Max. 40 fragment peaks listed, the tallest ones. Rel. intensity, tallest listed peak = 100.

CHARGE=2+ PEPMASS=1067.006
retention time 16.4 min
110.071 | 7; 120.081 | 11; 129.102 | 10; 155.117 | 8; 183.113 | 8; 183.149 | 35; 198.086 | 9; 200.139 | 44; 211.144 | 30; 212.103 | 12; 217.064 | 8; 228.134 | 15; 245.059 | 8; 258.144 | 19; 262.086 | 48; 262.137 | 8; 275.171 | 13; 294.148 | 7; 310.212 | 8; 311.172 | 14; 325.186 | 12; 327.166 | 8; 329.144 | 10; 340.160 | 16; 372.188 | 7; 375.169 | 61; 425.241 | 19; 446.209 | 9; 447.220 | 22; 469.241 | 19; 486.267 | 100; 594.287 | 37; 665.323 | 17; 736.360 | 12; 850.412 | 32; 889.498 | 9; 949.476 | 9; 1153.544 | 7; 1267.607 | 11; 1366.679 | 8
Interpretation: M(ox)NLASSFVNGFVNAAFGQDK (prob. 99%)
Chemical formula: C94H141N25O30S
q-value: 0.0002
Measured neutral mass: 2131.997 Da
Order not fixed by the main ion series: M1-N2, S5-F7, G10-F11, G17-Q18, D19-K20
Matched peaks: 262.137 y2; 447.220 y4; 594.287 y5; 665.323 y6; 736.360 y7; 850.412 y8; 949.476 y9; 1153.544 y11; 1267.607 y12; 1366.679 y13; 262.086 b2; 375.169 b3; 446.209 b4; 129.102 y1-H2O; 372.188 y3-H2O; 198.086 b2-CH4SO; 245.059 b2-NH3; 311.172 b3-CH4SO; 469.241 b5-CH4SO; 200.139 internal NL-CO; 228.134 internal NL; 120.081 imm. F

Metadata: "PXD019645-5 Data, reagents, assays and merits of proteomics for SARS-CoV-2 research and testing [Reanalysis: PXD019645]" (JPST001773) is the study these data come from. The sample was digested using trypsin. Instrument = Orbitrap Fusion Lumos.